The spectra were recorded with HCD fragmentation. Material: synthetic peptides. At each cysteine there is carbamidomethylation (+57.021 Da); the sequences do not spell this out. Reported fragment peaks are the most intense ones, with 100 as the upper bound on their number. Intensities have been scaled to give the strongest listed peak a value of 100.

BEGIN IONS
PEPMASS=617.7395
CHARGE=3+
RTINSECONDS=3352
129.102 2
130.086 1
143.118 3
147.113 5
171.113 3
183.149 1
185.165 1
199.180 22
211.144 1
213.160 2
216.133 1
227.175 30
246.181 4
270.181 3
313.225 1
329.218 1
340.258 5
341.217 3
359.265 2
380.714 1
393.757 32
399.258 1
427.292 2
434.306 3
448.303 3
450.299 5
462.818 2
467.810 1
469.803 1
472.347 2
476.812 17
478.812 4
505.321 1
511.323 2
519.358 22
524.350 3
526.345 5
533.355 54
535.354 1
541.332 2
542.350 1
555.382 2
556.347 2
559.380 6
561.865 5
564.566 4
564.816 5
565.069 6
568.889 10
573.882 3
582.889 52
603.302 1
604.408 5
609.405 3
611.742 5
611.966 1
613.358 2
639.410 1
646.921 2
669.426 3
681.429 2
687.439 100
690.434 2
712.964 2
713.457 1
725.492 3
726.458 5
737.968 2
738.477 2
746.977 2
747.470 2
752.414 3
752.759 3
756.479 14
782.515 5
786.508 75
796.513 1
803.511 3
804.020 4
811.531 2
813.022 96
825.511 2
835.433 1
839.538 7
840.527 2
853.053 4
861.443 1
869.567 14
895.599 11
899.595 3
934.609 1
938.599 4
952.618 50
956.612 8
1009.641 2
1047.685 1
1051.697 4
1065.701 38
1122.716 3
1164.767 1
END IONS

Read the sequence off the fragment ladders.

The 3+ precursor at m/z 617.7395 corresponds to a neutral mass of 1850.197 Da.

Here is the y series, read from the C-terminus and starting from water plus a proton (19.018):
y1 147.113: +128.095 = K
y2 246.181: +99.068 = V
y3 359.265: +113.084 = L/I
y4 472.347: +113.082 = L/I
y5 559.380: +87.033 = S
y? 687.439: +128.059 = a gap that may be Q, or A + G (this step gives no order)
y? 786.508: +99.069 = V
y? 899.595: +113.087 = L/I
y? 956.612: +57.017 = G
From the last y ion to the whole peptide (MH+): 894.59 = an unassigned stretch

b ladder as read from the N-terminus, with a proton (1.007) as the base:
b2 227.175: +226.168 = perhaps L/I + L/I
b3 340.258: +113.083 = L/I
b4 427.292: +87.034 = S
b5 555.382: +128.090 = K
b7 725.492: +170.110 = a gap that may be A + V, or G + L/I (this step gives no order)
b8 782.515: +57.023 = G
b9 895.599: +113.084 = L/I
b10 952.618: +57.019 = G
b11 1065.701: +113.083 = L/I
b12 1164.767: +99.066 = V

The steps fix {226.168}LSK{170.110}GLGLV{128.059}SLLVK, where a mass stands for residues that they leave open. Leu and Ile weigh the same, so both are written L.

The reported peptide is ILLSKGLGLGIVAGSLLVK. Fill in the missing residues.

IL accounts for the 226.168 gap (calc. 226.168).
GL accounts for the 170.110 gap (calc. 170.106).
AG accounts for the 128.059 gap (calc. 128.059).
Calculated mass 1850.197 Da; observed 1850.197 Da.

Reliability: confident
Fragment ions:
y1-H2O 129.102
y1-NH3 130.086
internal GL-CO 143.118
y1 147.113
internal GL 171.113
internal IV-CO 185.165
a2 199.180
internal IV 213.160
internal SK 216.133
b2 227.175
y2 246.181
internal GIV 270.181
internal LSK 329.218
b3 340.258
internal GLGL 341.217
y3 359.265
y8²⁺ 393.757
b4 427.292
b9²⁺ 448.303
y9²⁺ 450.299
b10-H2O²⁺ 467.810
y10-H2O²⁺ 469.803
y4 472.347
b10²⁺ 476.812
y10²⁺ 478.812
b11-H2O²⁺ 524.350
y11-H2O²⁺ 526.345
b11²⁺ 533.355
y11²⁺ 535.354
y5-NH3 542.350
b5 555.382
y5 559.380
b12-H2O²⁺ 573.882
b12²⁺ 582.889
b13-H2O²⁺ 609.405
b14²⁺ 646.921
y7-H2O 669.426
b15-H2O²⁺ 681.429
y7 687.439
b15²⁺ 690.434
y15²⁺ 712.964
b7 725.492
b16-H2O²⁺ 737.968
b16²⁺ 746.977
y16-H2O²⁺ 747.470
y16²⁺ 756.479
b8 782.515
y8 786.508
b17²⁺ 803.511
y17-H2O²⁺ 804.020
y17²⁺ 813.022
b18²⁺ 853.053
y18²⁺ 869.567
b9 895.599
y9 899.595
b10-H2O 934.609
y10-H2O 938.599
b10 952.618
y10 956.612
b11-H2O 1047.685
y11-H2O 1051.697
b11 1065.701
b12 1164.767